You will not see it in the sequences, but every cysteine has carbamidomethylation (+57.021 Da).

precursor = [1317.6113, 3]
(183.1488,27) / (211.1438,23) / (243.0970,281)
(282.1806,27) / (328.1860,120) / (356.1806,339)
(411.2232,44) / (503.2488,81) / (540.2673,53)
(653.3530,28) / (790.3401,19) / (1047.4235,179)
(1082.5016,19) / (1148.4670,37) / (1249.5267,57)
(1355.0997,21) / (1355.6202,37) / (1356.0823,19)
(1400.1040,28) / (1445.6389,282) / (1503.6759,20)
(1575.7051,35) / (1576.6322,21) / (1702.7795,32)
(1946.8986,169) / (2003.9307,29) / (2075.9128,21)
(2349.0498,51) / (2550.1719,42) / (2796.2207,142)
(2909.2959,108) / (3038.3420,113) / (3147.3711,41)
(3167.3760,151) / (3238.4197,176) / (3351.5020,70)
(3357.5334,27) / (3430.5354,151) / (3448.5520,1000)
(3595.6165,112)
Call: (ac)-AELFPLAEELSCSICLEPFKEPVTTPCGHNFCR
Estimated confidence: 0.99
Modified residues: acetylation on the N-terminus; Error: -0.7 ppm; Cleavages seen: 19 of 32; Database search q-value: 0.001; Precursor neutral mass: 3949.812 Da; Order not shown by the fragments: A1-E2, C12-I14, C15-L16, P18-F19, K20-E21, P22-V23, P26-C27, G28-R33
Peak assignments: 790.34 is y6; 1047.42 is y8; 1148.47 is y9; 1249.53 is y10; 1445.64 is y12; 1702.78 is y14; 1946.90 is y16; 2075.91 is y17; 2349.05 is y19; 1355.10 is y22^2; 2796.22 is y23; 2909.30 is y24; 3038.34 is y25; 3167.38 is y26; 3238.42 is y27; 3351.50 is y28; 3448.55 is y29; 3595.62 is y30; 243.10 is b2; 356.18 is b3; 503.25 is b4; 1575.71 is y26-NH3^2; 3430.54 is y29-H2O; 328.19 is a3; 183.15 is internal-PL-CO; 211.14 is internal-PL; 282.18 is internal-PLA; 411.22 is internal-PLAE; 540.27 is internal-PLAEE

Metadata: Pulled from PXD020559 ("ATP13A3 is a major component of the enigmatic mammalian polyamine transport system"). Biological source: Cricetulus griseus. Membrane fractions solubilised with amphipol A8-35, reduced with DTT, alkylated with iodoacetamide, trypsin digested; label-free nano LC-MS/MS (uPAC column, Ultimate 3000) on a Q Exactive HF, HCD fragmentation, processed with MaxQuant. enzyme=trypsin. The instrument was Q Exactive HF. The peak lists were processed by MaxQuant, which moves fragments of known charge to their 1+ m/z.